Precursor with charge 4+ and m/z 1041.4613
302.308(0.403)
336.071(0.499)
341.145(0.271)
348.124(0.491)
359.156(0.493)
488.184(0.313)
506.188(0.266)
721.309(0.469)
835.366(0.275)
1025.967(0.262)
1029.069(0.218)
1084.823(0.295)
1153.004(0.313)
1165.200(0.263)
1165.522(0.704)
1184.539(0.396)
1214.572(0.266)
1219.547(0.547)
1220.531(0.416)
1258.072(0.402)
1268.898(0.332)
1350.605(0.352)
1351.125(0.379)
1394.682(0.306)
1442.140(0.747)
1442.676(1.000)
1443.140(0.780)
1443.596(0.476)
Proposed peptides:
1) SAAEM[+15.9949]YGSVTEHPSPSPLLSSSFDLDYDFQRDYYDR isolated at M+1 [tentative]
2) SAAEM[+15.9949]YGSVTEHPSPSPLLSSSFDLDYDFQ[+0.9840]RDYYDR [doubtful]
Deamidation and a 13C precursor both add about 1 Da.
Observed mass: 4161.816 Da (M+1 peak)
What each peak is under the best match: 1153.00 (y18 2+), 1258.07 (y20 2+), 1442.14 (y24 2+), 1165.20 (y30 3+), 1219.55 (y31 3+), 359.16 (b4), 506.19 (b5), 1443.14 (b27 2+), 341.15 (b4-H2O), 488.18 (b5-H2O), 348.12 (int(AEM[+15.9949]))

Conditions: Organism(s): Homo sapiens. Peptides were produced with trypsin as the protease.